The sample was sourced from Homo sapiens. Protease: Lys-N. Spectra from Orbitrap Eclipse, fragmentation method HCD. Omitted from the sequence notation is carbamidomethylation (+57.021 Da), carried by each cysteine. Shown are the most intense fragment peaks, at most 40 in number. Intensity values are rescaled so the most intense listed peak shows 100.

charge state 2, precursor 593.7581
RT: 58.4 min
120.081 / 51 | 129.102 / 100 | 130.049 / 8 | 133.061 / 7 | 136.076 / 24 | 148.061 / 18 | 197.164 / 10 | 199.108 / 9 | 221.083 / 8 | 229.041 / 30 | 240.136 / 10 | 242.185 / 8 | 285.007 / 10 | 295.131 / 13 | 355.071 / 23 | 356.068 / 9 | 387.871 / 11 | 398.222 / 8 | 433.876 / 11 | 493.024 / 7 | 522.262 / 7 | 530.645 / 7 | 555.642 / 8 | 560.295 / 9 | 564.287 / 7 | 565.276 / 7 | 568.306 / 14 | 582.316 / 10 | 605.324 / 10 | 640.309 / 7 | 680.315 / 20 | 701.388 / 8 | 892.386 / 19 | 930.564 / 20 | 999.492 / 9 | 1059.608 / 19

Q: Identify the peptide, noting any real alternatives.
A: KLCYDPDFE
Chance of being right: 0.99
Also possible: none

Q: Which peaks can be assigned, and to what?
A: 148.061 is y1 | 295.131 is y2 | 242.185 is b2 | 565.276 is b4 | 680.315 is b5 | 892.386 is b7 | 130.049 is y1-H2O | 120.081 is imm(F) | 136.076 is imm(Y)